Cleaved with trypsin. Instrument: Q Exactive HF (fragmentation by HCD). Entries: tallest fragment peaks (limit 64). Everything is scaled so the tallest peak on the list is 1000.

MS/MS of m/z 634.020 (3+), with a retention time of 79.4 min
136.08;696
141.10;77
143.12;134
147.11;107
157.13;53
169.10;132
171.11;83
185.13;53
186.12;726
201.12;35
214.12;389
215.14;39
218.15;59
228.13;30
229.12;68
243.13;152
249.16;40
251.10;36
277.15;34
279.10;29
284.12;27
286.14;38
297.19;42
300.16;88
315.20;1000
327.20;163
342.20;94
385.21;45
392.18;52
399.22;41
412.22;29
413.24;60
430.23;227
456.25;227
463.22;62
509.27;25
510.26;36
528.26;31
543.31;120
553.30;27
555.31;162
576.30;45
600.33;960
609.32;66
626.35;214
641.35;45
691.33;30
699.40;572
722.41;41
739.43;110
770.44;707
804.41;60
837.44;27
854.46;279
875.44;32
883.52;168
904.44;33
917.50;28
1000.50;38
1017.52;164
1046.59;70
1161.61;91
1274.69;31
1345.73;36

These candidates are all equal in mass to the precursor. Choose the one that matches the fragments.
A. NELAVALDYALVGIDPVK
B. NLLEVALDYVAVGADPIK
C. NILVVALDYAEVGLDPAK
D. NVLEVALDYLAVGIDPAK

D
Series b and y, matched ions: 1 for A, 6 for B, 8 for C and 21 for D.

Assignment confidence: near certain, 99%
Assignments:
  147.11 y1 +K
  218.15 y2 +A
  315.20 y3 +P
  430.23 y4 +D
  543.31 y5 +I
  600.33 y6 +G
  699.40 y7 +V
  770.44 y8 +A
  883.52 y9 +L
  1046.59 y10 +Y
  1161.61 y11 +D
  1274.69 y12 +L
  1345.73 y13 +A
  214.12 b2 +NV
  327.20 b3 +L
  456.25 b4 +E
  555.31 b5 +V
  626.35 b6 +A
  739.43 b7 +L
  854.46 b8 +D
  1017.52 b9 +Y
  201.12 y2-NH3
  297.19 y3-H2O
  412.22 y4-H2O
  609.32 b6-NH3
  722.41 b7-NH3
  837.44 b8-NH3
  1000.50 b9-NH3
  186.12 a2
  141.10 internal PA-CO
  143.12 internal VA-CO
  157.13 internal AL-CO
  169.10 internal PA
  171.11 internal VA
  185.13 internal AL
  215.14 internal LE-CO
  228.13 internal AVG
  229.12 internal EV
  243.13 internal LE
  249.16 internal YL-CO
  251.10 internal DY-CO
  277.15 internal YL
  279.10 internal DY
  284.12 internal DPA
  286.14 internal GID
  300.16 internal EVA
  342.20 internal VLE
  385.21 internal VGID
  392.18 internal LDY
  399.22 internal VALD
  413.24 internal LEVA
  463.22 internal ALDY
  136.08 Y immonium